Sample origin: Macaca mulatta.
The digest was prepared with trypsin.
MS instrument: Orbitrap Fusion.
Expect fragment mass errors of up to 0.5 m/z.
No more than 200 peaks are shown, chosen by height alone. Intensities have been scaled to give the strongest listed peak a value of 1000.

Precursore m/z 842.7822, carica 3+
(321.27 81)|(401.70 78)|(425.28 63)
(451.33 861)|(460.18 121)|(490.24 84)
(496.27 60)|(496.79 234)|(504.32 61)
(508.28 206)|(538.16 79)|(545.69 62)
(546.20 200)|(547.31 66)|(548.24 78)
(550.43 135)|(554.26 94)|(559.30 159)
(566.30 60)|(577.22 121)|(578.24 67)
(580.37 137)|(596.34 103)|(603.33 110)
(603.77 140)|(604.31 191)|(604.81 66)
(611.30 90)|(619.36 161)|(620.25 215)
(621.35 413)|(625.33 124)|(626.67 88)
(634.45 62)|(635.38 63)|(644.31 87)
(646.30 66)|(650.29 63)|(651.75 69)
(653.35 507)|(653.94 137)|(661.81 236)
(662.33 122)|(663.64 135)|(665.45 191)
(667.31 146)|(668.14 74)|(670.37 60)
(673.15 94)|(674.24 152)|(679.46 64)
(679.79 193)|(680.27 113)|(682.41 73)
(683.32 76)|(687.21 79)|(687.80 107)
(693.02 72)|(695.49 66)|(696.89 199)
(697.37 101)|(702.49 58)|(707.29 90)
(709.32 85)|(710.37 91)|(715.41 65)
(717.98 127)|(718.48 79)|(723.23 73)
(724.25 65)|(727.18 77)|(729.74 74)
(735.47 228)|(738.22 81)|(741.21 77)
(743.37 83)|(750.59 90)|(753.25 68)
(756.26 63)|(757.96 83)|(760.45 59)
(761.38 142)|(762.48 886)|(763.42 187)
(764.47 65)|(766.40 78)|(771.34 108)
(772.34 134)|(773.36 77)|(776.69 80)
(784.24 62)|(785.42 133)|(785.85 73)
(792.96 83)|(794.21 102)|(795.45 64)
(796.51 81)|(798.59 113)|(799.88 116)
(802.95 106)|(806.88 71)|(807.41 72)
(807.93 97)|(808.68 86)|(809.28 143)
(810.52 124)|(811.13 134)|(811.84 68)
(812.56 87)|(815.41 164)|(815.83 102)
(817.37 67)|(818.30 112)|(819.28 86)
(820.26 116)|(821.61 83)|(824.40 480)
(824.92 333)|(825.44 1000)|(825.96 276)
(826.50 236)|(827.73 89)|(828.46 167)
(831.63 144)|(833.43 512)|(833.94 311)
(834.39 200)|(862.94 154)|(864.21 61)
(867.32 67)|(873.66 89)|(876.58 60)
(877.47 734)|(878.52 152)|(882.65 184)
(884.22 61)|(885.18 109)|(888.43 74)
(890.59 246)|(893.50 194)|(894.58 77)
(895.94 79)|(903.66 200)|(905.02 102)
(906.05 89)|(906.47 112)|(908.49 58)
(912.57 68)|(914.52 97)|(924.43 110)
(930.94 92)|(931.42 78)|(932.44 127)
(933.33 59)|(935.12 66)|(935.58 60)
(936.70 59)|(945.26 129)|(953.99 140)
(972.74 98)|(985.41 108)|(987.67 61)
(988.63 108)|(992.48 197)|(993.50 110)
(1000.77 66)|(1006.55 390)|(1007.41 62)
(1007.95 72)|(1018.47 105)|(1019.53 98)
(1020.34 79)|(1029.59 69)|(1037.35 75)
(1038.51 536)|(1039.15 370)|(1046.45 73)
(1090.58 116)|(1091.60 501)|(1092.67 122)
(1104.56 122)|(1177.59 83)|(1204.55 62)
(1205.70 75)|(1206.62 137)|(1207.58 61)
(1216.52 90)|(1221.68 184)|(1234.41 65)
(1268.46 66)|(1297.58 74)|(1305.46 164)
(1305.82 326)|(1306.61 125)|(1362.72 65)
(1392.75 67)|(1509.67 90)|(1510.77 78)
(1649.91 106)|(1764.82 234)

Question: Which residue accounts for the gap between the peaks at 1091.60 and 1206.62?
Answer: The gap amounts to 115.02; the matching residue is aspartate (D) at residue mass 115.03.

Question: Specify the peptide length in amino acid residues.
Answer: Length: 17 residues.

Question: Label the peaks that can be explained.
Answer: 451.33: y1 | 550.43: y2 | 665.45: y3 | 762.48: y4 | 877.47: y5 | 1006.55: y6 | 1221.68: y8 | 611.30: y8 2+ | 718.48: y10 2+ | 634.45: b3 | 893.50: b5 | 992.48: b6 | 1091.60: b7 | 1206.62: b8 | 603.77: b8 2+ | 1305.82: b9 | 653.35: b9 2+ | 1392.75: b10 | 696.89: b10 2+ | 1649.91: b12 | 825.44: b12 2+ | 1764.82: b13 | 1038.51: b16 2+ | 763.42: y4 isotope | 878.52: y5 isotope | 894.58: b5 isotope | 993.50: b6 isotope | 1007.41: y6 isotope | 1092.67: b7 isotope | 1207.58: b8 isotope

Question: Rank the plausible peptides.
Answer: {"(+304.21)-EVTC(+57.02)VVVDVSQEDPDVK(+304.21)": "confident"}

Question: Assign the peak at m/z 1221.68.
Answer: m/z 1221.68 is identified as y8, representing the last 8 residues (SQEDPDVK), charge 1+.